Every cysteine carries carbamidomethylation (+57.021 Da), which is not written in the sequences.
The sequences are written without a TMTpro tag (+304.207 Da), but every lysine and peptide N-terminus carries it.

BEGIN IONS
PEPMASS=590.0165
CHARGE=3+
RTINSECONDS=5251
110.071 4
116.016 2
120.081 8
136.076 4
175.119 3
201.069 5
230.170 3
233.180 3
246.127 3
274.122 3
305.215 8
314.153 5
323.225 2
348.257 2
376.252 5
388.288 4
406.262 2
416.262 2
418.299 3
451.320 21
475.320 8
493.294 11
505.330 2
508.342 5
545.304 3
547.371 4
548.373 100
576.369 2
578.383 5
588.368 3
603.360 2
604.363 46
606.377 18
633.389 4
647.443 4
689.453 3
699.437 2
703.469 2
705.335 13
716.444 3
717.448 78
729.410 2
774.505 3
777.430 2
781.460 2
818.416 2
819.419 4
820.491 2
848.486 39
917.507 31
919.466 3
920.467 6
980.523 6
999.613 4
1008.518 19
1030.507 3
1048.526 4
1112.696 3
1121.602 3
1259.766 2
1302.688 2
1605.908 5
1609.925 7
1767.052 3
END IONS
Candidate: AVELMCLVPK
Estimated probability: 0.99
Modified residues: only the fixed ones
Chemical formula: C67[13C]14H140N14[15N]4O20S2
Mass error: -0.4 ppm
Backbone bonds with an ion: 9 of 9
From protein: Kalirin (Kalrn, P97924)
Protein's organism: Rattus norvegicus
Fragment matches: 451.320 -> y1 +K, 548.373 -> y2 +P, 647.443 -> y3 +V, 376.252 -> b1 +A, 475.320 -> b2 +V, 604.363 -> b3 +E, 717.448 -> b4 +L, 848.486 -> b5 +M, 1008.518 -> b6 +C, 1121.602 -> b7 +L, 699.437 -> b4-H2O, 348.257 -> a1, 576.369 -> a3, 689.453 -> a4, 820.491 -> a5, 980.523 -> a6, 246.127 -> int(CL-CO), 274.122 -> int(CL), 305.215 -> tag ion

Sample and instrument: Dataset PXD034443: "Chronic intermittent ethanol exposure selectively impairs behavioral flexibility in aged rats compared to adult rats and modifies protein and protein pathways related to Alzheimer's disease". Sample source (organism): Rattus norvegicus. Cleaved with trypsin. Data acquired on Q Exactive HF.